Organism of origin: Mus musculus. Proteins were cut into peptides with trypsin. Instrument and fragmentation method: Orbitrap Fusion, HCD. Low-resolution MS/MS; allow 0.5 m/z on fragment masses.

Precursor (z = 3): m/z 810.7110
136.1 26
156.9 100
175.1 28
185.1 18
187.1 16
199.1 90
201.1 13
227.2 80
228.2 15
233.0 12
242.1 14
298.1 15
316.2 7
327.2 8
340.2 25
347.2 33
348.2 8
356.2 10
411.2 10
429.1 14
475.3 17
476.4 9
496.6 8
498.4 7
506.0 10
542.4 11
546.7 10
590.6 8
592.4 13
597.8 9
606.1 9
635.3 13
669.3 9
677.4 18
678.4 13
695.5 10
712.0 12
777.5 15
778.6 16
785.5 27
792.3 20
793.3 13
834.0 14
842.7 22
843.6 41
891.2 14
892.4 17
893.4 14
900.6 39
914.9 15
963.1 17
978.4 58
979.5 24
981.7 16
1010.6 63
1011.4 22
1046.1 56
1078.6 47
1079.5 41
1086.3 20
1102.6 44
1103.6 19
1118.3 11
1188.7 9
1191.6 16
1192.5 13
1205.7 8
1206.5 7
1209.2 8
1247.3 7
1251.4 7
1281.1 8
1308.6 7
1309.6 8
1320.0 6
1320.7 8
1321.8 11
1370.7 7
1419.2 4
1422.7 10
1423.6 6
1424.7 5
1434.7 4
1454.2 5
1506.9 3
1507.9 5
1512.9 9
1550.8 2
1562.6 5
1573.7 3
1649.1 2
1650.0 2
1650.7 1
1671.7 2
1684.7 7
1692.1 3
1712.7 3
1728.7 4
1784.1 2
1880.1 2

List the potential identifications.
{"LLLAGYDDFNCNIWDAMKGDR": "firm"}

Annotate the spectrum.
175.1  y1
347.2  y3
475.3  y4
677.4  y6
792.3  y7
978.4  y8
1205.7  y10
1308.6  y11
1422.7  y12
712.0  y12²⁺
785.5  y13²⁺
1684.7  y14
842.7  y14²⁺
900.6  y15²⁺
1010.6  y17²⁺
1046.1  y18²⁺
1102.6  y19²⁺
227.2  b2
340.2  b3
411.2  b4
316.2  b6²⁺
834.0  y14-H2O²⁺
1434.7  b13-H2O
199.1  a2
136.1  imm. Y
979.5  y8 isotope
1206.5  y10 isotope
1423.6  y12 isotope

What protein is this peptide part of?
Guanine nucleotide-binding protein G(I)/G(S)/G(T) subunit beta-2 (Gnb2, P62880), residues 284 to 304.

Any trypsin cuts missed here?
1 missed, following K18.

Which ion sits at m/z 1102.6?
m/z 1102.6: y19²⁺, the last 19 residues (LAGYDDFNCNIWDAMKGDR), charge 2+.

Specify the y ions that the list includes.
y1, y3, y4, y6, y7, y8, y10, y11, y12, y13, y14, y15, y17, y18 and y19.